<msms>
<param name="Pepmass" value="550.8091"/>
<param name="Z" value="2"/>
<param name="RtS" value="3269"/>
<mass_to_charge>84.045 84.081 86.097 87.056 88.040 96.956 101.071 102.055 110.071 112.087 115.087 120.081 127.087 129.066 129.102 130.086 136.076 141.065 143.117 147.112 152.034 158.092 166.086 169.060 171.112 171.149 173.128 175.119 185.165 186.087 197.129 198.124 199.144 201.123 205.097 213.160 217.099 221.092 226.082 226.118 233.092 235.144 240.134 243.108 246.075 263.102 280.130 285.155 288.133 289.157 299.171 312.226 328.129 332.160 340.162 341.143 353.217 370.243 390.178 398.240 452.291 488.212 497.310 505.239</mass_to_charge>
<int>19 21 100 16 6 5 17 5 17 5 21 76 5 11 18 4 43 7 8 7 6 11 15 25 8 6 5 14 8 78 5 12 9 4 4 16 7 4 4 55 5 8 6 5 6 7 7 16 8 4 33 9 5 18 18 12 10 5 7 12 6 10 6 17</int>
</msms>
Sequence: GQLVVVPQNF (confidence 0.99)
Precursor error: +1.0 ppm
Intensity explained: 64%
Bond coverage: 7 of 9
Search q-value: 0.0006
Observed mass: 1099.604 Da
Order not shown by the fragments: G1-Q2, P7-Q8
Peak identities: immonium Q-17 84.05, immonium L/I 86.10, immonium N 87.06, immonium Q 101.07, immonium F 120.08, a2 158.09, y1 166.09, b2-17 169.06, int(VV-28) 171.15, int(LV-28) 185.17, b2 186.09, int(VP) 197.13, int(PQ-28) 198.12, int(VV) 199.14, int(LV) 213.16, int(PQ) 226.12, int(QN) 243.11, y2-17 263.10, y2 280.13, b3 299.17, int(LVV) 312.23, int(PQN) 340.16, a4 370.24, y3-18 390.18, b4 398.24, y4-17 488.21, b5 497.31, y4 505.24

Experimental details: Protein cleavage by trypsin. Fragment ions were generated by HCD.